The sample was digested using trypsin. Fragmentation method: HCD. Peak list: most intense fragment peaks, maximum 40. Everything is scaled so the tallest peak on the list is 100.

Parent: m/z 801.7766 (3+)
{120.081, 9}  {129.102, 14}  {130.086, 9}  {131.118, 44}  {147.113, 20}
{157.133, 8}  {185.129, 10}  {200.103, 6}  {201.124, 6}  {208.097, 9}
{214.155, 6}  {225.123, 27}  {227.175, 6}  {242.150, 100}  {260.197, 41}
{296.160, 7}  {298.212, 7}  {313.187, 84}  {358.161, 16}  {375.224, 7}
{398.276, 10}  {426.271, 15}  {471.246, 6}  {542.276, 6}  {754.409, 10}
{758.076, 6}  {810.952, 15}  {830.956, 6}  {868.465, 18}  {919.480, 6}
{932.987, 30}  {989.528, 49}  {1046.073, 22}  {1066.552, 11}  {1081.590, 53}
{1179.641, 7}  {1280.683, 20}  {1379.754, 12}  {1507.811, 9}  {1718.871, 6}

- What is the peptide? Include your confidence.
  LQAILEDIQVTLFTRASEDLK (99%)

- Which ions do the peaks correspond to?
  242.150  b2
313.187  b3
1081.590  y19++
989.528  y17++
260.197  y2
932.987  y16++
225.123  b2-NH3
1046.073  y18++
147.113  y1
1280.683  y11
868.465  y15++
358.161  internal LED
810.952  y14++
426.271  b4
129.102  y1-H2O
1379.754  y12
1066.552  y9
185.129  internal AI
754.409  y13++
398.276  a4
130.086  y1-NH3
1507.811  y13
120.081  Imm-F
157.133  internal AI-CO
296.160  b3-NH3
298.212  internal AIL
375.224  y3
1179.641  y10
200.103  internal QA
919.480  y8
471.246  internal ILED
214.155  a2
201.124  internal VT
227.175  internal IL

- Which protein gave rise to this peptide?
  Bifunctional glutamate/proline--tRNA ligase (EPRS1, P07814), residues 1401 to 1421.